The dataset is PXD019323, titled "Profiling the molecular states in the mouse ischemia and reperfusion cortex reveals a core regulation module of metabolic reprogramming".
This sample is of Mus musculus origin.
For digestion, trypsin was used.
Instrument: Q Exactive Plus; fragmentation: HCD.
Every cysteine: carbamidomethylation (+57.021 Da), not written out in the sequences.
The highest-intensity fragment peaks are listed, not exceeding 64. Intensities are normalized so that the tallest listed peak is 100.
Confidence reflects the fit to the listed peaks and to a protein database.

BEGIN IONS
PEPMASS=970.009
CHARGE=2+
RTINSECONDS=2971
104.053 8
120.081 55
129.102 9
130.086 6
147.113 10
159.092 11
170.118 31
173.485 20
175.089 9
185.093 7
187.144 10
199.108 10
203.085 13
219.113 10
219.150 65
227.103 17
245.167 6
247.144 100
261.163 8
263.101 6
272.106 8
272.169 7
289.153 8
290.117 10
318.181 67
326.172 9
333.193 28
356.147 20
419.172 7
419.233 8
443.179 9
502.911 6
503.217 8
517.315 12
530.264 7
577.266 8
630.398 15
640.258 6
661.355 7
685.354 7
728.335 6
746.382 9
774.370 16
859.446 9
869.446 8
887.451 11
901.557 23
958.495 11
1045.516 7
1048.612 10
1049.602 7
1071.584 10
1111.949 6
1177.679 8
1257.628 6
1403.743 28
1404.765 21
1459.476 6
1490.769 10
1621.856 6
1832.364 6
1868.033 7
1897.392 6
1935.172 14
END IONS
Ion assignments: y1 = 147.113; y2 = 333.193; y4 = 517.315; y5 = 630.398; y7 = 901.557; y8 = 1048.612; y9 = 1177.679; y11 = 1403.743; y12 = 1490.769; y13 = 1621.856; b2 = 247.144; b3 = 318.181; y1-H2O = 129.102; y1-NH3 = 130.086; a2 = 219.150; internal-AM-CO = 175.089; internal-SP = 185.093; internal-PE-CO = 199.108; internal-AM = 203.085; internal-FA = 219.113; internal-PE = 227.103; internal-AMS-H2O = 272.106; internal-AMS = 290.117; internal-PEE = 356.147; internal-SPEE = 443.179; internal-PEEF = 503.217; internal-PEEFGK[+86.0368] = 774.370; immonium M = 104.053; immonium F = 120.081; immonium W = 159.092
Interpretation: VFAMSPEEFGK[+86.0368]LALWK [0.90]
Mods: hydroxyisobutyrylation on K11; Intensity explained: 66%; Cleavages seen: 11 of 15; From protein: Dematin (Dmtn, Q9WV69); Location: 379-394; Species: Mus musculus; Precursor neutral mass: 1938.003 Da; Residues the ladder does not order: V1-F2, P6-E7, G10-K11, A13-L14